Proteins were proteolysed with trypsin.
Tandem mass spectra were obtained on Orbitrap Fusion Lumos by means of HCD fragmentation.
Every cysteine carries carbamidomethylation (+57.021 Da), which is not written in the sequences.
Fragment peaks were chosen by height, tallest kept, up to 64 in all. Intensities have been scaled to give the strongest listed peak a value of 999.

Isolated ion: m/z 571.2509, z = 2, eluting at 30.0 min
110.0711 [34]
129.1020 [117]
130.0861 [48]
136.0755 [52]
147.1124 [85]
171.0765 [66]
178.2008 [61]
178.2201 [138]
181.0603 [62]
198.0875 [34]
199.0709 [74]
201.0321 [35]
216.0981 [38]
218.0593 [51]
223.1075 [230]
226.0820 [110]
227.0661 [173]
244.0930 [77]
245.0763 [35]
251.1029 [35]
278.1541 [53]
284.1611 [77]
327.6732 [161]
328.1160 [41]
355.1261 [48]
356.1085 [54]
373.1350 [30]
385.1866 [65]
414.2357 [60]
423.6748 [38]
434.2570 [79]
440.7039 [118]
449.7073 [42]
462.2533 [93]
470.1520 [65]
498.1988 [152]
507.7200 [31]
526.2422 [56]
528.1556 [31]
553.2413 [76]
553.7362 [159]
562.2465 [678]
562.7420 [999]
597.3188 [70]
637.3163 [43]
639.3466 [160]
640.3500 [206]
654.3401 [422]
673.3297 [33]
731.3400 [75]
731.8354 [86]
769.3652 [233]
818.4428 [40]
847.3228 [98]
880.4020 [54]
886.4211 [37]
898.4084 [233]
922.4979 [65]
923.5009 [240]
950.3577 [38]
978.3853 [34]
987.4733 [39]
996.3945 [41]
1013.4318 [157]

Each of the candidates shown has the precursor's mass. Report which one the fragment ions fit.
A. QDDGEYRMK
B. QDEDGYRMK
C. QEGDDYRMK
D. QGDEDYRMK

B fits best. b and y ions matched: 9 for A, 14 for B, 6 for C and 6 for D.

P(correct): 99%
Matched peaks: 562.74 = precursor-NH3 2+; 562.25 = precursor-H2O 2+; 654.34 = y5; 769.37 = y6; 898.41 = y7; 227.07 = b2-NH3; 327.67 = y5 2+; 1013.43 = y8; 498.20 = b8 2+; 440.70 = y7-H2O 2+; 129.10 = y1-H2O; 226.08 = b2-H2O; 847.32 = b7-NH3; 147.11 = y1; 434.26 = y3; 244.09 = b2; 597.32 = y4; 385.19 = y6 2+; 470.15 = b4-H2O; 356.11 = b3-NH3; 880.40 = y7-H2O; 278.15 = y2; 136.08 = imm Y; 130.09 = y1-NH3; 355.13 = b3-H2O; 637.32 = y5-NH3; 449.71 = y7 2+; 216.10 = a2; 423.67 = b7-H2O 2+; 245.08 = DE internal; 528.16 = b5-NH3; 373.14 = b3